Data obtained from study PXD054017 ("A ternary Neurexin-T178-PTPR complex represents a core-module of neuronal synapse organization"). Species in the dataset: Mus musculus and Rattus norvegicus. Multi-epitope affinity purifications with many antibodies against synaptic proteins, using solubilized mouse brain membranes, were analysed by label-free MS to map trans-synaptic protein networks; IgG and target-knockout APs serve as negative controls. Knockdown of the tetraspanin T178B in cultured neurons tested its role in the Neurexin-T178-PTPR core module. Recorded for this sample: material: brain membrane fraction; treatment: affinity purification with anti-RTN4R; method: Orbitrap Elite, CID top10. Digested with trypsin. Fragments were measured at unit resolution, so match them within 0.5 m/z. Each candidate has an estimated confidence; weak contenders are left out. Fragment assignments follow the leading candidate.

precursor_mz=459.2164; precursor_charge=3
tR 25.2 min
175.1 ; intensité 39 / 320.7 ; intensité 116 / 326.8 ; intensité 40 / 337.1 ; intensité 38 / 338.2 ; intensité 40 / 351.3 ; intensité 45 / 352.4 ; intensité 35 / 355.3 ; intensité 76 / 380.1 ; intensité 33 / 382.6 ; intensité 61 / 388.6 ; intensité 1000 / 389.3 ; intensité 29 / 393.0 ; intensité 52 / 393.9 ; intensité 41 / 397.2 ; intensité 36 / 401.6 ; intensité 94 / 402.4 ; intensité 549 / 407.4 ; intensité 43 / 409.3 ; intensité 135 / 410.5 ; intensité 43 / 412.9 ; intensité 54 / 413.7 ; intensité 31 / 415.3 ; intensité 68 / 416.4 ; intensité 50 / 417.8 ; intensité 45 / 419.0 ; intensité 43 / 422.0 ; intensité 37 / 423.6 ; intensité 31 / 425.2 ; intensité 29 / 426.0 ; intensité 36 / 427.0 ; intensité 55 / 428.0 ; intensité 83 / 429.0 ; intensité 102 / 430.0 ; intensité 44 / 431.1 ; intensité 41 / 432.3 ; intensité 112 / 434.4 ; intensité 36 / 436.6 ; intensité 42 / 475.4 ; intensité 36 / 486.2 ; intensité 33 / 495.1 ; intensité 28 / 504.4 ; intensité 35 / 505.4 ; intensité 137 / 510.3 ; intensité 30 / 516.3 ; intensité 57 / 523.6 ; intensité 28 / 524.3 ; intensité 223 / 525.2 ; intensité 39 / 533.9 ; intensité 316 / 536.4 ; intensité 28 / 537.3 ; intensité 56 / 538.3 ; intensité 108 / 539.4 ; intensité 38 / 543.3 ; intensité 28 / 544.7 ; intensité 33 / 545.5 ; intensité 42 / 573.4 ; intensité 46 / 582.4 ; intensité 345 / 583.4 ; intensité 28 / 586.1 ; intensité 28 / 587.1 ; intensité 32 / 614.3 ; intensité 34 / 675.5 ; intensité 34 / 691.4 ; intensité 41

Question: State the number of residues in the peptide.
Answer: 12 amino acid residues.

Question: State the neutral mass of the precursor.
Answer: From (m/z − 1.00728) × 3 we get 1374.627 Da.

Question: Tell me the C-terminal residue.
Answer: R, that is, arginine.

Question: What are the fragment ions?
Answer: 175.1 y(1); 338.2 y(2); 388.6 y(10)^3; 401.6 b(11)^3; 409.3 y(3); 428.0 y(7)-H2O^2; 504.4 b(5); 505.4 y(8)^2; 524.3 y(4); 525.2 y(4) M+1; 533.9 y(9)^2; 582.4 y(10)^2

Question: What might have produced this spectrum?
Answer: (-17.03)-QTPGHYGKDAYR
Match confidence: 99%

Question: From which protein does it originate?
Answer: Shisa family member 6 (Shisa6, A0A8I6AEE6, Rattus norvegicus), residues 266 to 277; number of other genes with the same peptide: 1.

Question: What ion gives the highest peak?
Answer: Ion y(10)^3 is the peak at m/z 388.6: the last 10 residues (PGHYGKDAYR), charge 3+.

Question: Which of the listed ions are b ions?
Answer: b5 and b11.